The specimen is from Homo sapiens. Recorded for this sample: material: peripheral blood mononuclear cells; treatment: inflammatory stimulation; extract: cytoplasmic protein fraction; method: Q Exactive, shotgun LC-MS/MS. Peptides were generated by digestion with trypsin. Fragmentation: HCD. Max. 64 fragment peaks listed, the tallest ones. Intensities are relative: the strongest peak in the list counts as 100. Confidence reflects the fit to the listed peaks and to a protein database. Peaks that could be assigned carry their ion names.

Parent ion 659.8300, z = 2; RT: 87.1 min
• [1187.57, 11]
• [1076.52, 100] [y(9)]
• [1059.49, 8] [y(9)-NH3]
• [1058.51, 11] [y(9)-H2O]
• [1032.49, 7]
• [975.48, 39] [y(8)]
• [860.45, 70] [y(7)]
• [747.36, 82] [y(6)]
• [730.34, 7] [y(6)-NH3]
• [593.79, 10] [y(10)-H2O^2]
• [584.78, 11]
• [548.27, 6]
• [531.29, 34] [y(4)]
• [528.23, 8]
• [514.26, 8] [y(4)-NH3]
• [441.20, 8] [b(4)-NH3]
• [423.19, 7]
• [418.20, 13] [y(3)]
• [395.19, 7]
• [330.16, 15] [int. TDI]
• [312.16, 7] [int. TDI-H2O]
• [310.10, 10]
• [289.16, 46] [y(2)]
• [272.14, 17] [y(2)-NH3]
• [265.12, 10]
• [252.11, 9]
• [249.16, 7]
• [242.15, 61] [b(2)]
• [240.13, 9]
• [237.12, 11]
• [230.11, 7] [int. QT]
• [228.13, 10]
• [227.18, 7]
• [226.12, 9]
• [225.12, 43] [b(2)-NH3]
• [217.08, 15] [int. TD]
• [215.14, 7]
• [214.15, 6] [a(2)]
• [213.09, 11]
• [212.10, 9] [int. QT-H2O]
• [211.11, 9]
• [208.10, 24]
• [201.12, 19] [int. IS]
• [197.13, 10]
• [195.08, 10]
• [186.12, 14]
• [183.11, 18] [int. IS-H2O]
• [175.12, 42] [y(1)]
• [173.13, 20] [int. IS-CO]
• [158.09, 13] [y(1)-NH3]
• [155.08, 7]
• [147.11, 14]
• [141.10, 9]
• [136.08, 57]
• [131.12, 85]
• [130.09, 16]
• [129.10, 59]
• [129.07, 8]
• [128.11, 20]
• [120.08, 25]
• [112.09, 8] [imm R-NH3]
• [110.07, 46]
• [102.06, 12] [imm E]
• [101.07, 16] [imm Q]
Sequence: LQTDISELENR with an M+1 precursor
Match confidence: highly likely, 90%
Intensity explained: 57%
Protein's organism: Homo sapiens
Order taken from the database: L1-Q2, S6-E7